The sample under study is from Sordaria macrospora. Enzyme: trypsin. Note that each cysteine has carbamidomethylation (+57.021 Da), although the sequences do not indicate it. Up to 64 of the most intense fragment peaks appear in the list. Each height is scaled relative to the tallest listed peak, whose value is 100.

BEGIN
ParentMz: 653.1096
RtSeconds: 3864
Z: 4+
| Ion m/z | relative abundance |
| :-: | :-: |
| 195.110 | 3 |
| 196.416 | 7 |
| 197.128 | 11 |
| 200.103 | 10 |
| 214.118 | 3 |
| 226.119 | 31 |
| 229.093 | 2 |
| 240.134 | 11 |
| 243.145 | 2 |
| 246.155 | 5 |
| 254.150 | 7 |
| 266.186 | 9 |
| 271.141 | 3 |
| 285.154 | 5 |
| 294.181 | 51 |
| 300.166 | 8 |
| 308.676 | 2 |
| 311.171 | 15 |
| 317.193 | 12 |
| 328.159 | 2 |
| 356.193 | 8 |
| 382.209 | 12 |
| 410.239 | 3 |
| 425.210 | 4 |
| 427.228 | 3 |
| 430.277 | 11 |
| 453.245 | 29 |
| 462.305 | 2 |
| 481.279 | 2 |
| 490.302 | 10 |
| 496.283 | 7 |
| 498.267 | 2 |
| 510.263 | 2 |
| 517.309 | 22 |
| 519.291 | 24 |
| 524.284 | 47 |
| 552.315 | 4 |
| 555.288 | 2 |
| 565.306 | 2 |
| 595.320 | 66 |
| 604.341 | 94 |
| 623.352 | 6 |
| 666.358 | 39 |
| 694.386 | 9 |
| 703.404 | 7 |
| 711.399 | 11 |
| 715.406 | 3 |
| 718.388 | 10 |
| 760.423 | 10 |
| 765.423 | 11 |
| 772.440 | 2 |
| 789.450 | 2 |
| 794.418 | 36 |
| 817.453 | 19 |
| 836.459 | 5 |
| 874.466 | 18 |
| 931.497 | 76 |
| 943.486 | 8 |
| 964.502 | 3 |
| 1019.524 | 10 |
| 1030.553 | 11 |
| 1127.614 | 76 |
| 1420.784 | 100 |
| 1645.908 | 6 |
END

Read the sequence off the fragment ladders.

The precursor is at m/z 653.1096, its charge is 4+, and its neutral mass is 2608.409 Da.

Starting from water plus a proton (19.018), the y series reads from the C-terminus:
y2 246.155: +227.137 = perhaps A + R, or L/I + N, or Q + V (order unknown)
y3 317.193: +71.038 = A
y4 430.277: +113.084 = L/I
y5 517.309: +87.032 = S
y6 604.341: +87.032 = S
y7 703.404: +99.063 = V
y8 760.423: +57.019 = G
y9 817.453: +57.030 = G
y10 874.466: +57.013 = G
y11 931.497: +57.031 = G
y12 1030.553: +99.056 = V
y13 1127.614: +97.061 = P
y? 1420.784: +293.170 = perhaps H + R (order unknown)
y? 1645.908: +225.124 = perhaps P + Q (order unknown)
What remains between the final y ion and the whole peptide (MH+)? 963.51 = a gap, left open

Take a proton (1.007) as the start and read the b series from the N-terminus:
b? 410.239: +409.232 = a gap, left open
b? 481.279: +71.040 = A
b? 552.315: +71.036 = A
b? 623.352: +71.037 = A
b? 694.386: +71.034 = A
b? 765.423: +71.037 = A
b? 836.459: +71.036 = A
b? 964.502: +128.043 = Q

Reading, N- to C-terminus: [gap 409.232]AAAAAAQ[gap 225.124][gap 293.170]PVGGGGVSSLA[gap 227.137] (unresolved stretches are given as masses). Each L may be isoleucine.

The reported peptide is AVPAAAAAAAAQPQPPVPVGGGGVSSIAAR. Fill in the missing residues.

409.232: AVPAA, 409.233 by calculation
225.124: PQ, 225.111 by calculation
293.170: PPV, 293.174 by calculation
227.137: AR, 227.138 by calculation
Calculated mass 2608.409 Da; observed 2608.409 Da.

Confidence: high, 99%
Fragment annotation:
int(VP): 197.128
int(AQ): 200.103
int(AAA): 214.118
int(QP): 226.119
int(GGGG): 229.093
int(PAA): 240.134
y2: 246.155
int(PVG): 254.150
int(AAQ): 271.141
int(AAAA): 285.154
int(PPV): 294.181
y3-17: 300.166
int(PAAA): 311.171
y3: 317.193
int(PAAAA): 382.209
b5: 410.239
y4: 430.277
int(PAAAAA): 453.245
b6: 481.279
int(PPVPV): 490.302
y5: 517.309
int(PQPPV): 519.291
b7: 552.315
y6: 604.341
b8: 623.352
b9: 694.386
y7: 703.404
y8: 760.423
b10: 765.423
y9: 817.453
b11: 836.459
y10: 874.466
y11: 931.497
b12: 964.502
y12: 1030.553
y13: 1127.614
y16: 1420.784
y18: 1645.908